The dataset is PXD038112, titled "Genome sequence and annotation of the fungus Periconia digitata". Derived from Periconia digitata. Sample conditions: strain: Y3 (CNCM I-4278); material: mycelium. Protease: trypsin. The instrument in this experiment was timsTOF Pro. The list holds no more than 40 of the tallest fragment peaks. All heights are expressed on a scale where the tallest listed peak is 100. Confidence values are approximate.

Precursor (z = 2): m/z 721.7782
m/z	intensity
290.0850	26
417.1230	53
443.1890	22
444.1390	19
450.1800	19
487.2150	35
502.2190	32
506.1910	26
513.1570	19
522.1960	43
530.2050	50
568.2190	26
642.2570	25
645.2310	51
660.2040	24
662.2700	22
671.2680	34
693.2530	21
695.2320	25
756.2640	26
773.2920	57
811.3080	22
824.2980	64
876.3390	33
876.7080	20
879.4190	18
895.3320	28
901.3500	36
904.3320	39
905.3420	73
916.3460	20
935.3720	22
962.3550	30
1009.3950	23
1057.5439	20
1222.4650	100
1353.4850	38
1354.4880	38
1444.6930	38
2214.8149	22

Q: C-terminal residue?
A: Alanine (A)

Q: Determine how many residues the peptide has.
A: Length: 13 residues.

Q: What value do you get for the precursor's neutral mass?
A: (m/z − 1.00728) × 2 = 1441.542 Da.

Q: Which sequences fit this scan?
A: DGDEIDQMGFNMA
ID confidence: confident
Close rivals: nothing close

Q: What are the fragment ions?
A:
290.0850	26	?
417.1230	53	b4
443.1890	22	?
444.1390	19	?
450.1800	19	internal-MGFN
487.2150	35	?
502.2190	32	?
506.1910	26	?
513.1570	19	?
522.1960	43	y5-NH3
530.2050	50	b5
568.2190	26	?
642.2570	25	?
645.2310	51	b6
660.2040	24	?
662.2700	22	?
671.2680	34	?
693.2530	21	?
695.2320	25	?
756.2640	26	b7-NH3
773.2920	57	b7
811.3080	22	?
824.2980	64	?
876.3390	33	a8
876.7080	20	?
879.4190	18	?
895.3320	28	y8-H2O
901.3500	36	?
904.3320	39	b8
905.3420	73	?
916.3460	20	?
935.3720	22	?
962.3550	30	?
1009.3950	23	y9-NH3
1057.5439	20	?
1222.4650	100	b11
1353.4850	38	b12
1354.4880	38	b12 iso1
1444.6930	38	?
2214.8149	22	?

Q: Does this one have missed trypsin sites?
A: Missed cleavages: none.

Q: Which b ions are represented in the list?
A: b4, b5, b6, b7, b8, b11 and b12.